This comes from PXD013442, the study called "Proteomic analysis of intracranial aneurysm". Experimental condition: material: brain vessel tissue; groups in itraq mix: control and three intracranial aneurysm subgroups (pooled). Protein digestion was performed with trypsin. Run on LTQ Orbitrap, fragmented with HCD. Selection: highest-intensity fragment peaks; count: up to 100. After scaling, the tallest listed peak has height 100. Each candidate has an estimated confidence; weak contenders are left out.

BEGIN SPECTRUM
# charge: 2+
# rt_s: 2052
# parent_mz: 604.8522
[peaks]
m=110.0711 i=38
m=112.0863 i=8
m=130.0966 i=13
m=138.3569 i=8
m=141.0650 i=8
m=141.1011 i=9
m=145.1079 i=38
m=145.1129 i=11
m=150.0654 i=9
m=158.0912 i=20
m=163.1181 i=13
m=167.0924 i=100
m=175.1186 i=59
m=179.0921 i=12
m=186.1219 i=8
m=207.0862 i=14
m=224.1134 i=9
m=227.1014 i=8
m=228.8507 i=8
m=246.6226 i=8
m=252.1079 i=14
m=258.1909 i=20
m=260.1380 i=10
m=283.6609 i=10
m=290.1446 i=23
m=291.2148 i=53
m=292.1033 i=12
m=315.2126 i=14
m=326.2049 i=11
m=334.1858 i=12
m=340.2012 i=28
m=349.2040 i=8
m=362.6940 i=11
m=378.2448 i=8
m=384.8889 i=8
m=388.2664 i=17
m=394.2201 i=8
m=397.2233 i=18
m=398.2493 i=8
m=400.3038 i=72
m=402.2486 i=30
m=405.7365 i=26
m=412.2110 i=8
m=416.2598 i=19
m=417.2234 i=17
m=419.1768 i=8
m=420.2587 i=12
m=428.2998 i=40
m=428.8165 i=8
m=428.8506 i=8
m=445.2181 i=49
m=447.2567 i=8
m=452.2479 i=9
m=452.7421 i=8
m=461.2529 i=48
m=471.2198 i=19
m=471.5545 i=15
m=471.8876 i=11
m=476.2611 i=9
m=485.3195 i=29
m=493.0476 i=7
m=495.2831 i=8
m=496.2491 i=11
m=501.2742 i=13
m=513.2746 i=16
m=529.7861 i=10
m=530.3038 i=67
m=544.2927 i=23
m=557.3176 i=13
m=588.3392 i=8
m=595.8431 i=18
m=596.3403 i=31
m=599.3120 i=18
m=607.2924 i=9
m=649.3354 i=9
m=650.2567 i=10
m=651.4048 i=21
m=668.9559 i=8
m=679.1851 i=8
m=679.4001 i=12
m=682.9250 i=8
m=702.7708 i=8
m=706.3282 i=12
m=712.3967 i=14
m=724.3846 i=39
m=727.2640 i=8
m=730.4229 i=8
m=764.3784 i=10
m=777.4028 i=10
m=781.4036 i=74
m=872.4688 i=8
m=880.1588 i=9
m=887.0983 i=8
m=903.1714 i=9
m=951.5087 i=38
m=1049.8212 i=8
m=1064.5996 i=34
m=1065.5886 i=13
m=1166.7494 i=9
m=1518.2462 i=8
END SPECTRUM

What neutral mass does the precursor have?
1207.690 Da; that is (m/z − 1.00728) times 2.

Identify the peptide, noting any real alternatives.
[+144.1021]-LGLGH[+57.0215]NQIR
How sure: highly likely

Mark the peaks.
m/z 175.1186: y1
m/z 416.2598: y3
m/z 530.3038: y4
m/z 724.3846: y5
m/z 362.6940: y5++
m/z 781.4036: y6
m/z 951.5087: y8
m/z 476.2611: y8++
m/z 258.1909: b1
m/z 315.2126: b2
m/z 428.2998: b3
m/z 485.3195: b4
m/z 679.4001: b5
m/z 340.2012: b5++
m/z 397.2233: b6++
m/z 461.2529: b7++
m/z 158.0912: y1-NH3
m/z 398.2493: y3-H2O
m/z 513.2746: y4-NH3
m/z 764.3784: y6-NH3
m/z 452.2479: b7-H2O++
m/z 452.7421: b7-NH3++
m/z 400.3038: a3
m/z 651.4048: a5
m/z 595.8431: parent-H2O++
m/z 596.3403: parent-NH3++
m/z 224.1134: int(GH[+57.0215]-CO)
m/z 252.1079: int(GH[+57.0215])
m/z 110.0711: immonium H
m/z 112.0863: immonium R-NH3
m/z 145.1079: cleaved tag

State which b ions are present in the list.
b1, b2, b3, b4, b5, b6 and b7.

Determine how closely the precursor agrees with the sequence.
The m/z should be 604.8526 in theory, so the error is -0.7 ppm.

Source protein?
Biglycan (BGN, P21810), residues 258 to 266.

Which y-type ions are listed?
y1, y3, y4, y5, y6 and y8.